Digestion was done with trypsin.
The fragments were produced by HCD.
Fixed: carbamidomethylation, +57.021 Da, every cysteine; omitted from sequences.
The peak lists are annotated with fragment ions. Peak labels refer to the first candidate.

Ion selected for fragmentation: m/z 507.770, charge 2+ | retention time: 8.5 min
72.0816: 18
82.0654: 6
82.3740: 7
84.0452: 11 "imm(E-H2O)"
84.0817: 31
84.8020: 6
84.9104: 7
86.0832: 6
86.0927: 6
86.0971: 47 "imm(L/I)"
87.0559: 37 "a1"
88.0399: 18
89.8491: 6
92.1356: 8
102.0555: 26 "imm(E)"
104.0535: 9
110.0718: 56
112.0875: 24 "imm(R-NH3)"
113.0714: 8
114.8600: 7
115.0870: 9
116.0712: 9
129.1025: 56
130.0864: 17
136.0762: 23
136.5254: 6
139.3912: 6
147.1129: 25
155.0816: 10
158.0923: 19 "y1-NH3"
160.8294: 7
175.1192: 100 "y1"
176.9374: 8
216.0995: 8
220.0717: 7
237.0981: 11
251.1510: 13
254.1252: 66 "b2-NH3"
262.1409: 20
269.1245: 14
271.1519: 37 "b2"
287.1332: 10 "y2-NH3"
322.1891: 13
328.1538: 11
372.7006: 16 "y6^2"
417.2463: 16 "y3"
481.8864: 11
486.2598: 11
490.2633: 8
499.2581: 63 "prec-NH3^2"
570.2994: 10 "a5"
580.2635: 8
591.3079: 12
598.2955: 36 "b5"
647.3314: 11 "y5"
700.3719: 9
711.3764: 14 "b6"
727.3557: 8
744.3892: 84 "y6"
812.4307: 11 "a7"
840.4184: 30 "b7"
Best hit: NRPTEIER
Probability correct: 0.98
PTMs: none | Elemental formula: C41H71N15O15 | Calculated mass: 1013.5254 Da | Backbone bonds with an ion: 5 of 7 | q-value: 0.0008